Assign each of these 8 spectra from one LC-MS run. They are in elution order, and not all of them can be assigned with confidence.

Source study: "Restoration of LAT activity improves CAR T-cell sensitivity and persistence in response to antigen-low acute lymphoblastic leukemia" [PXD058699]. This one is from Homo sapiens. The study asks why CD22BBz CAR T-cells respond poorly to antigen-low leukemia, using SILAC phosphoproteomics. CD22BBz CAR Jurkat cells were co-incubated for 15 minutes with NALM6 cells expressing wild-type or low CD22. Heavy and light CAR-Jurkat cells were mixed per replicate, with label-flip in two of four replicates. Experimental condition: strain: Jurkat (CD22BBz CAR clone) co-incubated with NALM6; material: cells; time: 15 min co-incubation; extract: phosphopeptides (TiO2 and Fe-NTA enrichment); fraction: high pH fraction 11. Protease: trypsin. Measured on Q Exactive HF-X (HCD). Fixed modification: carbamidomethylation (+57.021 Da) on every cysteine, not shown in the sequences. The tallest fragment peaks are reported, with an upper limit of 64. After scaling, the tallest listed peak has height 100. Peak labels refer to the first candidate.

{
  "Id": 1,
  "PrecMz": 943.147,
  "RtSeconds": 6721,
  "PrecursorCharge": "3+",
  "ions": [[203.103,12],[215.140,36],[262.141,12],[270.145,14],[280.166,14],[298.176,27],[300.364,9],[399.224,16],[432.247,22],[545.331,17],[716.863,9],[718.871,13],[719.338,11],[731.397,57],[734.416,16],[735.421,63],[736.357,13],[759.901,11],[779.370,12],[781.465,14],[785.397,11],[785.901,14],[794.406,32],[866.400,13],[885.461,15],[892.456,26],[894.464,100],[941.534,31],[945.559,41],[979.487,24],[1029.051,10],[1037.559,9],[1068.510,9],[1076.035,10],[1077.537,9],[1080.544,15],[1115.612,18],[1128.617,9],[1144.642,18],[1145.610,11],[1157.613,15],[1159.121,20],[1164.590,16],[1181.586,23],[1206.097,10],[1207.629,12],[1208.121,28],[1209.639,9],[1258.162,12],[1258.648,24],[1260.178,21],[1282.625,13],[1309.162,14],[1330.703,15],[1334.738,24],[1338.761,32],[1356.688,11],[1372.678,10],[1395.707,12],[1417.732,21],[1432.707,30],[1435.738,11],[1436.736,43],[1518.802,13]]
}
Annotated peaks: 731.397 y7 | 215.140 b2 | 941.534 y9 | 1432.707 y13 | 1208.121 y23-H3PO4²⁺ M+1 | 298.176 b3-H2O | 1334.738 y13-H3PO4 | 399.224 b4-H2O | 1282.625 b12 | 1395.707 b13 | 1207.629 y23-H3PO4²⁺ | 1258.162 y24-H3PO4²⁺ | 1076.035 y19-NH3²⁺ | 1206.097 y22²⁺ | 716.863 y13²⁺
Candidate sequences:
  LTTTSGVQDELHLPLNS(+79.97)PLPGSELTK 0.90
Molecular formula: C120H200N31O45P | Matched intensity: 26% | Bond coverage: 6 of 25 | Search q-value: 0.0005 | Order not shown by the fragments: L1-T2, S5-H12, P14-S17, P18-L19, P20-K26

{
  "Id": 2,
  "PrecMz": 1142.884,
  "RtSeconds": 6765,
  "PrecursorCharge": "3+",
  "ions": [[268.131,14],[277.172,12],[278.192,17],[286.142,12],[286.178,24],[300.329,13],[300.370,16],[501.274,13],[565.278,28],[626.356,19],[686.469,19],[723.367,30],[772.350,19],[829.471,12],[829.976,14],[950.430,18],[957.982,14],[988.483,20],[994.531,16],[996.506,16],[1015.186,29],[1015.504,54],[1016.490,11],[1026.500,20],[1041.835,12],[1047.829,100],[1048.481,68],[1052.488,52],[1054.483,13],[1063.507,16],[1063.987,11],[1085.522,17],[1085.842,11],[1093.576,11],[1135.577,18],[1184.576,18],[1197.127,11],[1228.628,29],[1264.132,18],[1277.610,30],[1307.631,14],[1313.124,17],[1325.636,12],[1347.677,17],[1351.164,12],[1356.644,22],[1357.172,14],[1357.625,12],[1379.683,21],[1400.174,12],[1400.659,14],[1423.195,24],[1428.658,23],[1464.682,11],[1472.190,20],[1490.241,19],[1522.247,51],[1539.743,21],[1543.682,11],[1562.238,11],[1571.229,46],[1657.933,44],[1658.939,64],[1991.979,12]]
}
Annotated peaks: 1047.829 y31³⁺ | 1052.488 y10 | 1522.247 y31-H3PO4²⁺ | 1571.229 y31²⁺ | 1277.610 y24²⁺ | 1228.628 y24-H3PO4²⁺ | 565.278 y5 | 286.178 b3 | 1428.658 y28²⁺ | 1356.644 y26²⁺ | 1379.683 y28-H3PO4²⁺ | 1472.190 y29²⁺ | 988.483 y10-CH4SO | 772.350 y14²⁺ | 1264.132 y25-H3PO4²⁺ | 1135.577 y22-H3PO4²⁺ | 1184.576 y22²⁺ | 950.430 y18²⁺ | 1313.124 y25²⁺ | 1085.522 y32³⁺ | 1063.507 y20²⁺ | 957.982 y19-H3PO4²⁺ | 268.131 internal PTS-H2O | 286.142 internal PTS | 1400.174 y27²⁺ | 1351.164 y27-H3PO4²⁺ | 1562.238 y31-H2O²⁺ | 1543.682 y14
Candidate sequences:
  TALPTSGSSAGELELLAGEVPARS(+79.97)PGAFDM(+15.99)SGVR 0.90
Molecular formula: C142H233N40O54PS | Matched intensity: 49% | Bond coverage: 14 of 33 | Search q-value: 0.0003 | Order not shown by the fragments: T1-A2, P4-T5, G11-E12, L13-E14, A17-V20, P21-S24, P25-D29, M30-R34

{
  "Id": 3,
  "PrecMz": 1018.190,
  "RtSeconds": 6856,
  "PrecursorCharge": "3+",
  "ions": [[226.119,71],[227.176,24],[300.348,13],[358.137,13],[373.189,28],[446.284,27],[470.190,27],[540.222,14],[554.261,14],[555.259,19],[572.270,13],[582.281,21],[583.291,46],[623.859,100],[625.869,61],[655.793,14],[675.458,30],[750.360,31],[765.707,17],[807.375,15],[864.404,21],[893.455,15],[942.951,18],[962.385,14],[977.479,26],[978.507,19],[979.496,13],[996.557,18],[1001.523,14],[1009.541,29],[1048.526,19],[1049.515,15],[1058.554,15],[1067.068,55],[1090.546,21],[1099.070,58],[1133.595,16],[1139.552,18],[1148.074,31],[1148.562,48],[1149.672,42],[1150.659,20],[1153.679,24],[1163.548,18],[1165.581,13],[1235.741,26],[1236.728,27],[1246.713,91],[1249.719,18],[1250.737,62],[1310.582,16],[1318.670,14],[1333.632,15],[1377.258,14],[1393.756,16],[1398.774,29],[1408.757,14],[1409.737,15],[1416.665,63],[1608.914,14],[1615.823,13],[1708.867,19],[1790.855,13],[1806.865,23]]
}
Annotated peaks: 623.859 y12²⁺ | 1246.713 y12 | 1416.665 b13-H2O | 1149.672 y11 | 1009.541 b10-H3PO4 | 373.189 internal PQF | 227.176 b2 | 1806.865 b16 | 1048.526 y19-NH3²⁺ | 1708.867 b16-H3PO4 | 1393.756 y13 | 1333.632 b12 | 554.261 b10²⁺ | 1165.581 y21-NH3²⁺
Candidate sequences:
  LLLDGPPPHS(+79.97)PETPQFPPTTGAVLYTVK 0.60
  anything else 0.40

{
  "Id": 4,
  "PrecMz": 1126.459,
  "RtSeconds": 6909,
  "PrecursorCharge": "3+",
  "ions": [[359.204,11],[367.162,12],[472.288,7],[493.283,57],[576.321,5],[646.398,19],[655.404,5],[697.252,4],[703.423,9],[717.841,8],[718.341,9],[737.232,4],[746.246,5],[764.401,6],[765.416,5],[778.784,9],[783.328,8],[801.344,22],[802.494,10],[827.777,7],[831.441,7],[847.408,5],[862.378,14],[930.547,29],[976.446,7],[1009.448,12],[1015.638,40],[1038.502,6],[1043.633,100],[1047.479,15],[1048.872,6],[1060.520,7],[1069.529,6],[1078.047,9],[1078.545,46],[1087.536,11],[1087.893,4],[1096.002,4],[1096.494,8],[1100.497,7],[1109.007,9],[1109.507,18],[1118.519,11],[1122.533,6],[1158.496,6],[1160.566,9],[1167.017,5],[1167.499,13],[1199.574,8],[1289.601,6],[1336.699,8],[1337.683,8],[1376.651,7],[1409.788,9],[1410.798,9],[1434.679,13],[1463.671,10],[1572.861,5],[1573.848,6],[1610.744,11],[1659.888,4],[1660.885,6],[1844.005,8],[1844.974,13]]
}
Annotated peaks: 1047.479 y9 | 359.204 y3 | 1610.744 y14 | 1463.671 y13 | 778.784 b13-H3PO4²⁺ | 1160.566 y10 | 976.446 y8 | 827.777 b13²⁺ | 1376.651 y12 | 472.288 y4 | 1289.601 y11 | 746.246 b12²⁺ | 847.408 y7 | 697.252 b12-H3PO4²⁺ | 737.232 b12-H2O²⁺
Candidate sequences:
  RTDS(+79.97)THS(+79.97)SNESEYIFSSEIAEMEDIPSR 0.10
  RTDSTHS(+79.97)S(+79.97)NESEYIFSSEIAEMEDIPSR 0.10
  RTDS(+79.97)THSS(+79.97)NESEYIFSSEIAEMEDIPSR 0.10
  RTDSTHS(+79.97)SNES(+79.97)EYIFSSEIAEMEDIPSR 0.10
  anything else 0.60

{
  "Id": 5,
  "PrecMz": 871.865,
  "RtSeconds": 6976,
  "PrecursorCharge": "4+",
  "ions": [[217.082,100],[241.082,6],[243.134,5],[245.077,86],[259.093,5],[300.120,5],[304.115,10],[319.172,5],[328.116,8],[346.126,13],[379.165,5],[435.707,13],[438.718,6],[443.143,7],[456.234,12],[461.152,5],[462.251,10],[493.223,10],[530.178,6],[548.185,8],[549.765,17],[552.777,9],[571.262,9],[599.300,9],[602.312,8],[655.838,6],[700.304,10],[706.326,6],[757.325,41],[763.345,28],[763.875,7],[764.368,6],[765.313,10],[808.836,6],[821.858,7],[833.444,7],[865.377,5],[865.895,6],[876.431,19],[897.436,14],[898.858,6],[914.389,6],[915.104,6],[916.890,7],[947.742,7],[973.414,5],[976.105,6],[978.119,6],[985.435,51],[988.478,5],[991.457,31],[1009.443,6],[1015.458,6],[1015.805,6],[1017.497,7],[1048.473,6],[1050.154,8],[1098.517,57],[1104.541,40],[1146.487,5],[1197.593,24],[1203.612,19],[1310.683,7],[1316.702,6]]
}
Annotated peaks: 217.082 a2 | 245.077 b2 | 1098.517 y10 | 985.435 y9 | 757.325 y7 | 1197.593 y11 | 549.765 y10²⁺ | 346.126 b3 | 435.707 y8²⁺ | 456.234 y4 | 765.313 b14-H2O²⁺ | 304.115 internal TDS | 493.223 y9²⁺ | 700.304 y6 | 571.262 y5 | 599.300 y11²⁺ | 328.116 b3-H2O | 548.185 b5 | 443.143 b4-H2O | 1310.683 y12 | 763.875 y14²⁺ | 655.838 y12²⁺ | 530.178 b5-H2O | 461.152 b4 | 300.120 internal DSP | 243.134 internal EL | 1146.487 y21-H3PO4²⁺ | 379.165 y7²⁺ | 319.172 y3
Candidate sequences:
  DETDSPTVHLGLDS(+79.97)DS(+79.97)ESELVIDLGEDHSGR 0.45
  DETDSPT(+79.97)VHLGLDS(+79.97)DSESELVIDLGEDHSGR 0.25
  DETDSPT(+79.97)VHLGLDSDS(+79.97)ESELVIDLGEDHSGR 0.10
  DETDS(+79.97)PTVHLGLDS(+79.97)DSESELVIDLGEDHSGR 0.05
  anything else 0.15

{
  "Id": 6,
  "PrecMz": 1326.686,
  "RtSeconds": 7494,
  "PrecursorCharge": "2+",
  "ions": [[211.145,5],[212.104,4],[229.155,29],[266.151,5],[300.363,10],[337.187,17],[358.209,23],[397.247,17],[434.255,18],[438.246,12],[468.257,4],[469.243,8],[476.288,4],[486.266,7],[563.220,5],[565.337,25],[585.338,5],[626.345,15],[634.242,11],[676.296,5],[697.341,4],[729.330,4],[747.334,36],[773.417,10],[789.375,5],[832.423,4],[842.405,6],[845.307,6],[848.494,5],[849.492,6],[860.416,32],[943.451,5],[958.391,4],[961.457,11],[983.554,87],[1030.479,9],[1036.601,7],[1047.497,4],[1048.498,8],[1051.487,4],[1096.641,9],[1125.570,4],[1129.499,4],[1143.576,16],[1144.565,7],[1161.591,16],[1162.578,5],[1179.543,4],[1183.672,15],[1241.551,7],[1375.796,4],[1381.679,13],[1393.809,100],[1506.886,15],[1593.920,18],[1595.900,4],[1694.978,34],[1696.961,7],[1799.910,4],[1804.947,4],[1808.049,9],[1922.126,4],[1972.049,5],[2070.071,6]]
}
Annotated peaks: 1393.809 y13 | 983.554 y9 | 747.334 b8-H3PO4 | 1694.978 y16 | 860.416 b9-H3PO4 | 358.209 y3 | 1593.920 y15 | 1161.591 b12-H3PO4 | 1183.672 y11 | 1506.886 y14 | 634.242 b7-H3PO4 | 961.457 b10-H3PO4 | 773.417 y7 | 1808.049 y17 | 1096.641 y10 | 469.243 y4-NH3 | 1048.498 b11-H3PO4 | 486.266 y4 | 1241.551 b12-H2O | 845.307 b8 | 211.145 internal LP | 585.338 y5 | 958.391 b9 | 1375.796 y13-H2O | 468.257 y4-H2O | 212.104 internal PN
Candidate sequences:
  AYGSS(+79.97)GELITSLPISIPLSTVQPNK 0.50
  AYGS(+79.97)SGELITSLPISIPLSTVQPNK 0.50

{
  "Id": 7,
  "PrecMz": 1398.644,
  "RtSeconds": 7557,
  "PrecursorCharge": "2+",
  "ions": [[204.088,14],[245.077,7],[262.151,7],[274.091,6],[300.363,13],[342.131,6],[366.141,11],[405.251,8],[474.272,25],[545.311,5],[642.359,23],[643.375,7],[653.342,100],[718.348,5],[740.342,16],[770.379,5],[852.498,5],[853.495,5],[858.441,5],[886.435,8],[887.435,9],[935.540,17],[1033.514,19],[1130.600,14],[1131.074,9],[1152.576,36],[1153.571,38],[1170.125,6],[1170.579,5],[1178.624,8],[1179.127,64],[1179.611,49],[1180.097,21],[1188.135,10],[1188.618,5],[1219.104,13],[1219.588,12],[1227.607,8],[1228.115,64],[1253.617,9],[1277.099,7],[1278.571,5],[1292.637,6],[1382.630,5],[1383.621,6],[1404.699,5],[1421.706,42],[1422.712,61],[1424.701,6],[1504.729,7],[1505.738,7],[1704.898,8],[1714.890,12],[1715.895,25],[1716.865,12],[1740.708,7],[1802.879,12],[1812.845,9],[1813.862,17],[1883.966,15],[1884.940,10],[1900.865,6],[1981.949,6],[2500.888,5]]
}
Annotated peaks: 653.342 y5 | 1422.712 y13 M+1 | 1421.706 y13 | 1153.571 y10 M+1 | 1152.576 y10 | 1813.862 y16 M+1 | 1714.890 y16-H3PO4 | 1812.845 y16 | 1253.617 y11 | 887.435 b9-H3PO4 M+1 | 405.251 internal PPPL | 886.435 b9-H3PO4 | 1227.607 y23-H3PO4²⁺ | 245.077 b2 | 262.151 y2 | 342.131 b3 | 718.348 b7-H3PO4
Candidate sequences:
  DEPPPLS(+79.97)PAPLT(+79.97)PATPSSLDPFFSR 0.90
Molecular formula: C121H184N28O44P2 | Matched intensity: 38% | Bond coverage: 8 of 24 | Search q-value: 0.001 | Order not shown by the fragments: D1-E2, P4-A9, P10-T12, P13-A14, P16-D20, P21-F23, S24-R25

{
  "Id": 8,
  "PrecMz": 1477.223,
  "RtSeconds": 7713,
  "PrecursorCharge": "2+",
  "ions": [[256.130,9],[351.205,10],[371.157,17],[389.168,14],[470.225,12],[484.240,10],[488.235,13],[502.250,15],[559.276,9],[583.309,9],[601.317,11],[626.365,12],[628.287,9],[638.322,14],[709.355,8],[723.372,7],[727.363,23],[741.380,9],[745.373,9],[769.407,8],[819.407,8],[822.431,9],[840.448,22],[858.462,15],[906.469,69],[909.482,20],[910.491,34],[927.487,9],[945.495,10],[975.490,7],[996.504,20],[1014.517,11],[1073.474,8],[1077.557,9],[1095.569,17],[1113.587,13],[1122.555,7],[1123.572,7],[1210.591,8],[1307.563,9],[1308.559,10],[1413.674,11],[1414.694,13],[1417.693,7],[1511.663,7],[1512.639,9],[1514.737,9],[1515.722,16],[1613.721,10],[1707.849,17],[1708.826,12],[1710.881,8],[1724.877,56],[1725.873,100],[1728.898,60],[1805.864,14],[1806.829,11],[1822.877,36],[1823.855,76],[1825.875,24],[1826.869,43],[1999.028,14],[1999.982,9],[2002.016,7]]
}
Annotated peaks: 1725.873 y17-H3PO4 M+1 | 906.469 y9 | 1724.877 y17-H3PO4 | 1822.877 y17 | 727.363 b8-H2O | 840.448 b9-H2O | 371.157 b4-H2O | 858.462 b9 | 389.168 b4 | 1113.587 b12-H2O | 488.235 b5 | 470.225 b5-H2O | 1014.517 b11-H2O | 1413.674 y14-H3PO4 | 601.317 b6 | 351.205 y3 | 1308.559 y12 M+1 | 945.495 b10 | 1514.737 y15-H3PO4 | 927.487 b10-H2O | 583.309 b6-H2O | 745.373 b8 | 1307.563 y12 | 1073.474 y10 | 1122.555 y11-H3PO4 | 1511.663 y14 | 975.490 y10-H3PO4
Candidate sequences:
  VDSSVLGSLSSVPLTGFSFS(+79.97)PGNSSLFGK 0.98
Molecular formula: C129H202N31O46P | Matched intensity: 47% | Bond coverage: 12 of 28 | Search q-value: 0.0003 | Order not shown by the fragments: V1-S4, G7-S8, S11-V12, P13-T15, G16-F17, S18-F19, P21-L26, F27-K29